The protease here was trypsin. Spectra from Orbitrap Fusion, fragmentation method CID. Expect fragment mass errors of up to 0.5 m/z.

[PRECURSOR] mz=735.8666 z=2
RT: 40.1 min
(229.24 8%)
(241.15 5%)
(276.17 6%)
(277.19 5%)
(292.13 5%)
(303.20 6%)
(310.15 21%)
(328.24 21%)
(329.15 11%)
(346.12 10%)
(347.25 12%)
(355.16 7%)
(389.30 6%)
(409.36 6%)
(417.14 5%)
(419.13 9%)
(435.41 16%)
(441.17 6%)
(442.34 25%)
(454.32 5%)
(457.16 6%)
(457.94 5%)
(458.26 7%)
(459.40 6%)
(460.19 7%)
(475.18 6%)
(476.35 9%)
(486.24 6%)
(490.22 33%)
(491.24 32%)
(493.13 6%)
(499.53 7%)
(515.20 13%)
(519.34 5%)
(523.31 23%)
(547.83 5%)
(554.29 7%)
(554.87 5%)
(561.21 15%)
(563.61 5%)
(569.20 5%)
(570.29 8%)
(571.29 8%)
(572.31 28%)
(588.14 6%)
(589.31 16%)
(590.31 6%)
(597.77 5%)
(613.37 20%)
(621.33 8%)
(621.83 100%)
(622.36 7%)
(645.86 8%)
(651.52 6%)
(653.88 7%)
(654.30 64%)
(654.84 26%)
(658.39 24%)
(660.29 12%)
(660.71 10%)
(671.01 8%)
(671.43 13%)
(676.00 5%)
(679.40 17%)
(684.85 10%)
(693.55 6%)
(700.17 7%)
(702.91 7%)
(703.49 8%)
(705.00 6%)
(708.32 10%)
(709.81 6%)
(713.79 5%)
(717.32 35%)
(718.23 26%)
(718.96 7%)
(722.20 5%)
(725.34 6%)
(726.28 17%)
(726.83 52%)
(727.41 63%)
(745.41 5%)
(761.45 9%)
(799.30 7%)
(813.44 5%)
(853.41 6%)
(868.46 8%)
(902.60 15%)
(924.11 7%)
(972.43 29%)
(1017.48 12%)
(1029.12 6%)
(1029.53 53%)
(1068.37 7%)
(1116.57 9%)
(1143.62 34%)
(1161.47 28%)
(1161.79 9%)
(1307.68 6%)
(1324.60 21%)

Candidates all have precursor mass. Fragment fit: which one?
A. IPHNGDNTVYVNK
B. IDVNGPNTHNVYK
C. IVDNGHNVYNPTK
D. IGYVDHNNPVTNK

B, namely IDVNGPNTHNVYK. Matched b and y fragment ions: 8 for A, 19 for B, 13 for C and 9 for D.

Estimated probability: 99%
Identified fragments: 621.83: y11^2+, 1029.53: y9, 726.83: precursor-H2O^2+, 1143.62: y10, 972.43: y8, 572.31: y10^2+ or b11-H2O^2+, 1161.47: b11, 442.34: b4, 523.31: y4, 310.15: y2 or b3-H2O, 1324.60: b12, 328.24: b3, 679.40: y12^2+, 515.20: y9^2+, 660.29: y5, 761.45: y6, 229.24: b2, 409.36: y3, 1307.68: b12-NH3, 292.13: y2-H2O